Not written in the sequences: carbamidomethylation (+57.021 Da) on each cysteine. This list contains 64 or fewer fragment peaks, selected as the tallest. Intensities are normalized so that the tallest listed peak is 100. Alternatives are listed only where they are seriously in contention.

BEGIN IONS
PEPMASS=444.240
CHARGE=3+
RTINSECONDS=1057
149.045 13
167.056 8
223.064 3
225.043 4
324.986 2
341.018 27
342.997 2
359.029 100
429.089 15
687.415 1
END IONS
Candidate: RLAAITAQDSER
Assignment confidence: 60%
Neutral mass: 1329.698 Da
Fragment matches: nothing assigned

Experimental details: The protease used was trypsin. Instrument used: LTQ Orbitrap Elite. Fragmentation used: HCD.